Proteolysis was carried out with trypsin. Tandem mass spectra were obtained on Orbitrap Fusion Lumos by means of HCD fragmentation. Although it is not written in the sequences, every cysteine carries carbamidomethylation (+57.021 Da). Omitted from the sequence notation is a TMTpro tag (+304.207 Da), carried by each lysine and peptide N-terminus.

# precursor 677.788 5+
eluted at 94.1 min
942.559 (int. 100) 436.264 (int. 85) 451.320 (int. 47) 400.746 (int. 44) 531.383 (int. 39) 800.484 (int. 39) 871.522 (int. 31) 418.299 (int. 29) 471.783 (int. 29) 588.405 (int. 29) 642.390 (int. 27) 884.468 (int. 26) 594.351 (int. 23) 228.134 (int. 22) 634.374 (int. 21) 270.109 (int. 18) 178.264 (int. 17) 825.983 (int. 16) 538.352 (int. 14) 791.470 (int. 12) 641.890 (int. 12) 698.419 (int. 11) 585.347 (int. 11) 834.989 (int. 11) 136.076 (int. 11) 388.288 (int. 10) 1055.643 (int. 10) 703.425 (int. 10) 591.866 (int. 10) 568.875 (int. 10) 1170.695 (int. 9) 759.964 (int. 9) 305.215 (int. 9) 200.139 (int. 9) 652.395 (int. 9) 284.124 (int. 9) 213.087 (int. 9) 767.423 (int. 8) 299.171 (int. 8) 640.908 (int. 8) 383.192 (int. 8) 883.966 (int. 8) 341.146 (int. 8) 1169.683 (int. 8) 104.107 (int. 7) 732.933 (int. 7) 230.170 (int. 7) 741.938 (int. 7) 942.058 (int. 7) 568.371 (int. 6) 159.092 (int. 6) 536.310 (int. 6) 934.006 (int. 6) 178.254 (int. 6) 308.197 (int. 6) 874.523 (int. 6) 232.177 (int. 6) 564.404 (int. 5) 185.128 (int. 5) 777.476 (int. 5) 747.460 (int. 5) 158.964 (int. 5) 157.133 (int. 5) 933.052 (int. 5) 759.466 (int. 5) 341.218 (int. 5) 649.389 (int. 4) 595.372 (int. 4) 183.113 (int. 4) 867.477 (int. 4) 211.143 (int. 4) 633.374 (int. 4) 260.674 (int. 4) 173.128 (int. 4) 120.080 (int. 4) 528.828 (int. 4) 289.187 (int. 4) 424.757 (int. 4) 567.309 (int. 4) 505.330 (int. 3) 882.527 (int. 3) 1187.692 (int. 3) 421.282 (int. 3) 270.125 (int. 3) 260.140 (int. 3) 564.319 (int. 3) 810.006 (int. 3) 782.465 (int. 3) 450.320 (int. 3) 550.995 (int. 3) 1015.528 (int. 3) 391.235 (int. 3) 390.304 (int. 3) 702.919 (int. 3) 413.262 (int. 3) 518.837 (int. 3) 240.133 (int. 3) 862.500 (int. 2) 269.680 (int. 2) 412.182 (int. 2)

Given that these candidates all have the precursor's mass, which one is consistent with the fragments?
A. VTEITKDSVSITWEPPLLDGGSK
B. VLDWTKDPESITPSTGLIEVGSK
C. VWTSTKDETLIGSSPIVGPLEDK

A. Compare the matched b and y ions: 17 for A, 5 for B and 2 for C.

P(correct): 99%
What each peak is: 451.32 -> y1, 538.35 -> y2, 269.68 -> y2(2+), 595.37 -> y3, 652.40 -> y4, 767.42 -> y5, 1187.69 -> y9, 594.35 -> y9(2+), 505.33 -> b2, 634.37 -> b3, 747.46 -> b4, 640.91 -> b6(2+), 698.42 -> b7(2+), 741.94 -> b8(2+), 791.47 -> b9(2+), 834.99 -> b10(2+), 942.06 -> b12(2+), 260.67 -> y2-H2O(2+), 289.19 -> y3-H2O(2+), 862.50 -> y6-H2O, 1169.68 -> y9-H2O, 585.35 -> y9-H2O(2+), 732.93 -> b8-H2O(2+), 782.47 -> b9-H2O(2+), 825.98 -> b10-H2O(2+), 882.53 -> b11-H2O(2+), 933.05 -> b12-H2O(2+), 308.20 -> PPL internal, 421.28 -> PPLL internal, 536.31 -> PPLLD internal, 159.09 -> imm W, 305.22 -> cleaved tag, 1170.70 -> y9-H2O isotope